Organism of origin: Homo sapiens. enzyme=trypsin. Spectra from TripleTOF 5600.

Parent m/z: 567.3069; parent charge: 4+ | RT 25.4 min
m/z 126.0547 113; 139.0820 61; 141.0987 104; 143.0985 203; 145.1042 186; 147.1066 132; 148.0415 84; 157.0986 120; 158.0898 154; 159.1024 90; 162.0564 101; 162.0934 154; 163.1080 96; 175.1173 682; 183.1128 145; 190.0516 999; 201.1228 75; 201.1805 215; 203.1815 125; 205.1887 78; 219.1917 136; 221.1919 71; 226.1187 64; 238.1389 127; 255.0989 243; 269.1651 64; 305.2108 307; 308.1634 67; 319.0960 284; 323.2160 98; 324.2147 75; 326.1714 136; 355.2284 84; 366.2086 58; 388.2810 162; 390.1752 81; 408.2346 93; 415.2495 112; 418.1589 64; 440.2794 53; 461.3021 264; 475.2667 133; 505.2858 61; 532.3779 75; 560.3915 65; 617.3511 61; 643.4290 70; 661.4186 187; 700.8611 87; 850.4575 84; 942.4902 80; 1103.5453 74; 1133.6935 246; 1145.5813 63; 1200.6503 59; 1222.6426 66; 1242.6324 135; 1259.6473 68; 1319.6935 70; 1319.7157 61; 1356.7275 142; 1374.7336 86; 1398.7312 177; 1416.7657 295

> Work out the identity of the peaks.
175.1173 [y(1) +R], 475.2667 [y(4) +SGR], 238.1389 [y(4)++], 1222.6426 [y(11)], 1319.6935 [y(12) +P], 1416.7657 [y(13) +P], 190.0516 [b(1) +(ac)-M(ox)], 319.0960 [b(2) +E], 418.1589 [b(3) +V], 850.4575 [b(4) +K(itraq8)], 158.0898 [y(1)-NH3], 1398.7312 [y(13)-H2O], 162.0564 [a(1)], 390.1752 [a(3)], 408.2346 [PPGR internal], 505.2858 [PPPGR internal], 661.4186 [EVK(itraq8) internal], 305.2108 [intact tag]

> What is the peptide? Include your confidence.
(ac)-M(ox)EVK(itraq8)PPPGRPQPDSGRR
ID confidence: confident
Alternatives: none close

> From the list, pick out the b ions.
b1, b2, b3 and b4.

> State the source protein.
Heterogeneous nuclear ribonucleoprotein A3 (HNRNPA3, P51991), residues 1 to 17.

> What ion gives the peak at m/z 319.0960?
The signal at m/z 319.0960 is annotated b(2): the first 2 residues (ME), charge 1+.